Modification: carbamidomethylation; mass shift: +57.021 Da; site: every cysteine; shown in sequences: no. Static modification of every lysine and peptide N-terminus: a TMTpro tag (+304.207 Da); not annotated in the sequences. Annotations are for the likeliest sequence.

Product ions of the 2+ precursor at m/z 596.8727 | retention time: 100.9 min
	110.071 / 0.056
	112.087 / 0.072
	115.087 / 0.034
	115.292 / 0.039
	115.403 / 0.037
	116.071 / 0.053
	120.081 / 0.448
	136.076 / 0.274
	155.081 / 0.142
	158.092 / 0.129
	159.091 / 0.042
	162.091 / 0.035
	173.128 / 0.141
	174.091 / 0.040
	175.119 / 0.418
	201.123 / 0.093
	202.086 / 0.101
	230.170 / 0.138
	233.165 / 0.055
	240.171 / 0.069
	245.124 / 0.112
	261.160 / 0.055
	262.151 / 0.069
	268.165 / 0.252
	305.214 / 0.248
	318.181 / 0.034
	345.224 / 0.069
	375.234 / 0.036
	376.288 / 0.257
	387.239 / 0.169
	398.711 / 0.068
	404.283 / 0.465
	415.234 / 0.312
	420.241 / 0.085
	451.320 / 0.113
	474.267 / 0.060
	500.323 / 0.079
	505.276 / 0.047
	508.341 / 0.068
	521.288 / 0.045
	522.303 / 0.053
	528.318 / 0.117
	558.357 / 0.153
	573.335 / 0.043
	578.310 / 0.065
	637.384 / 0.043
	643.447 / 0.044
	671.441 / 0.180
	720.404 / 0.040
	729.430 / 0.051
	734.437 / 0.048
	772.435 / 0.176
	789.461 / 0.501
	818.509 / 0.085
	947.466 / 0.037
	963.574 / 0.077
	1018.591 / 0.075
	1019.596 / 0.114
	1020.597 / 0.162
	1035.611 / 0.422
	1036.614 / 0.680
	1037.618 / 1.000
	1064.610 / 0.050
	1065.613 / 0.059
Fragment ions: 112.09 -> immonium R-NH3, 120.08 -> immonium F, 158.09 -> y1-NH3, 175.12 -> y1, 245.12 -> y2-NH3, 262.15 -> y2, 268.17 -> internal-PGI, 305.21 -> whole tag, 318.18 -> internal-GIF, 375.23 -> y3, 376.29 -> a1, 404.28 -> b1, 415.23 -> internal-PGIF, 505.28 -> y4-NH3, 522.30 -> y4, 528.32 -> internal-PGIFI, 558.36 -> b3, 643.45 -> a4, 671.44 -> b4, 772.44 -> y7-NH3, 789.46 -> y7, 818.51 -> b5
Putative IDs:
#1 VPGIFISR: secure
Modifications: only the fixed ones
Formula: C50[13C]7H94N12[15N]2O13
Theoretical neutral mass: 1191.7300 Da
Matched intensity: 45%
Residues the ladder does not order: P2-G3

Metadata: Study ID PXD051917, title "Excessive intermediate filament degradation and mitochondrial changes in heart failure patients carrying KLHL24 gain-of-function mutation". Biological source: Homo sapiens. The protein sample was treated with trypsin for digestion. Acquisition details: instrument Orbitrap Exploris 480, fragmentation HCD.